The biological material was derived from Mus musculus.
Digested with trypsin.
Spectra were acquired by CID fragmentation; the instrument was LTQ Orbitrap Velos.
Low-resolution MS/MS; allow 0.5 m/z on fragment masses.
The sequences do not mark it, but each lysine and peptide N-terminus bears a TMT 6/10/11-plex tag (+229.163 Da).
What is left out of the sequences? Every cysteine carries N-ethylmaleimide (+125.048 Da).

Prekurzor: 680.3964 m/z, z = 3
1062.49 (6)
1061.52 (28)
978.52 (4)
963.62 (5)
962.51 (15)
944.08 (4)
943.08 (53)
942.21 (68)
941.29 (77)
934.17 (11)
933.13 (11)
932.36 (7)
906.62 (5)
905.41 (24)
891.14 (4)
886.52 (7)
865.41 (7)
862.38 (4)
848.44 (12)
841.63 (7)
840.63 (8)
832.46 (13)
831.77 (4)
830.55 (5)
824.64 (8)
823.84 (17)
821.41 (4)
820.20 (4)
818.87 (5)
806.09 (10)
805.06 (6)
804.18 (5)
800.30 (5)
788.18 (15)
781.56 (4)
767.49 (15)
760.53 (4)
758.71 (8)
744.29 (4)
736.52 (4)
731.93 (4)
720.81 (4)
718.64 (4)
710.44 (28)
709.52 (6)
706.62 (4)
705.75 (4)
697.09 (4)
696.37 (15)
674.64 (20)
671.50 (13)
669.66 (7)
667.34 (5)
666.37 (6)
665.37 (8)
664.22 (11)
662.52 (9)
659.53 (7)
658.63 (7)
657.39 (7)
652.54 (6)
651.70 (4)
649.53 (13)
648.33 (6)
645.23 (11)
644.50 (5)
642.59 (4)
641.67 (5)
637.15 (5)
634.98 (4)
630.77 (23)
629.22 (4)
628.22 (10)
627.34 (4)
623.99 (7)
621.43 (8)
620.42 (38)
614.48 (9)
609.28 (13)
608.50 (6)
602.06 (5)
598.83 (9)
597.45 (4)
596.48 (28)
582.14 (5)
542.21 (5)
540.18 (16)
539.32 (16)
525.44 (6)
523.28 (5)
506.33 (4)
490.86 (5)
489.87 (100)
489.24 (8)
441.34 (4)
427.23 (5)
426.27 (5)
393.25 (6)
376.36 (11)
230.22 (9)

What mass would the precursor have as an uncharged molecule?
The value is 2038.167 Da, the product of (m/z − 1.00728) and 3.

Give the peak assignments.
y1 at 376.36 | y2 at 523.28 | y3 at 620.42 | y4 at 848.44 | y5 at 962.51 | y6 at 1061.52 | y8(2+) at 767.49 | b1 at 393.25 | b4 at 978.52 | b4(2+) at 489.87 | b5(2+) at 539.32 | b6(2+) at 596.48 | b7(2+) at 710.44 | b9(2+) at 832.46 | precursor-H2O(3+) at 674.64 | y3 13C at 621.43 | y5 13C at 963.62 | y6 13C at 1062.49

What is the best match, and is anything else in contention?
{"YLKDVNCPFK": "99%"}